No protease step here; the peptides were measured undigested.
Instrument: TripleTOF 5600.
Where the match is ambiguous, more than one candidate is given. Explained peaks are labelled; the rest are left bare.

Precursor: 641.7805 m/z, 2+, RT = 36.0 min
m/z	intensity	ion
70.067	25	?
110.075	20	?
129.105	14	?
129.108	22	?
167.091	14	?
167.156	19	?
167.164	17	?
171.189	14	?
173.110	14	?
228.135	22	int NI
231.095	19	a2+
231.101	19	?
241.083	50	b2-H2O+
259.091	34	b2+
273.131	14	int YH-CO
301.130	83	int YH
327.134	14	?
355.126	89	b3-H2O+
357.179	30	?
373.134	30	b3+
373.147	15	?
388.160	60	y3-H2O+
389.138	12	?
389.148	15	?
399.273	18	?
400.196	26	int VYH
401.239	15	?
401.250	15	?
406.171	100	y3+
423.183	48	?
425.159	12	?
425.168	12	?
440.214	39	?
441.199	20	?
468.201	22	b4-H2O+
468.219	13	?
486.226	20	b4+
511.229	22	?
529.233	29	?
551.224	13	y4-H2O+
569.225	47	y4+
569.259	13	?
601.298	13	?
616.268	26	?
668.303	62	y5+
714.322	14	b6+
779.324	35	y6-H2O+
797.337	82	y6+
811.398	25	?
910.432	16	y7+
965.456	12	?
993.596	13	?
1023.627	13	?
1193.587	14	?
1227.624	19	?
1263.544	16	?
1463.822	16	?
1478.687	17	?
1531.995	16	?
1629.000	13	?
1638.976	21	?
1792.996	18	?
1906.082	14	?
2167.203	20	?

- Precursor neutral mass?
  Result 1281.546 Da; calc: (m/z − 1.00728) × 2.

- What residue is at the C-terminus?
  The residue is tyrosine (Y).

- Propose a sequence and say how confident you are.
  EENIEVYHSY (very high, 99%)